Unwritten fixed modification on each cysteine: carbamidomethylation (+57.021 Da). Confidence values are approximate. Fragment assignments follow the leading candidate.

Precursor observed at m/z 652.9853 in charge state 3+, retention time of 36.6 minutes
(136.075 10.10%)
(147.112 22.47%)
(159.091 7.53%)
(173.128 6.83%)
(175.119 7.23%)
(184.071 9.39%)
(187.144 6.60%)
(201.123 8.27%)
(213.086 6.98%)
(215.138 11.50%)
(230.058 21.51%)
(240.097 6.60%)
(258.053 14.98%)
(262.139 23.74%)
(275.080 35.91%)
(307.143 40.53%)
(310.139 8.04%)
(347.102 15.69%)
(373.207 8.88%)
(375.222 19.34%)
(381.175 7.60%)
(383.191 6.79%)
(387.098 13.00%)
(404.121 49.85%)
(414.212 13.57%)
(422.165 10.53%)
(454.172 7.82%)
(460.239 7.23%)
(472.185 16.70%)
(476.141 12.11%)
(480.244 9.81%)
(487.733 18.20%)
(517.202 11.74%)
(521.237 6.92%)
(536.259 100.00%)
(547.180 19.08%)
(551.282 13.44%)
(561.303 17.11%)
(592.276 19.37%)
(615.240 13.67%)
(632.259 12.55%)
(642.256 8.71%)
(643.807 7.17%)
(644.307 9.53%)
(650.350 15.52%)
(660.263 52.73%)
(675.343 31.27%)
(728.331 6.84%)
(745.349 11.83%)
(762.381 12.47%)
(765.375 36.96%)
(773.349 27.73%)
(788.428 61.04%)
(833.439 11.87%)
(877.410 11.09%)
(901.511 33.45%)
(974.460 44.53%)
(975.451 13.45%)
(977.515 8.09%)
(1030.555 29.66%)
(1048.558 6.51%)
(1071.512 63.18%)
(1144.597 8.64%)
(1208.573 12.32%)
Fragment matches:
536.259: y10²⁺
1071.512: y10
660.263: b6
974.460: y9
307.143: y2
773.349: b7
147.112: y1
592.276: y5
547.180: b5
487.733: y9²⁺
347.102: b3
551.282: int(PPDAVA)
762.381: y7
476.141: b4
745.349: y7-NH3
877.410: y8
422.165: y3
480.244: int(PPDAV)
642.256: b6-H2O
310.139: int(PPD)
381.175: int(PPDA)
213.086: int(PD)
521.237: y4
383.191: int(PDAV)
Shortlist:
1. CGEEALIIPPDAVAVDCK (0.99)
Formula: C83H137N21O29S2
Precursor error: +0.4 ppm
Explained intensity: 46%
Backbone bonds with an ion: 14 of 17
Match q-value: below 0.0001
Precursor neutral mass: 1955.934 Da

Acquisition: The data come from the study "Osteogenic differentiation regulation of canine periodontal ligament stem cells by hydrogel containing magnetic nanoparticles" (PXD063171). The specimen is from Canis lupus lupus. Sample conditions: material: periodontal ligament stem cells. The digesting enzyme was trypsin. Which instrument? Q Exactive.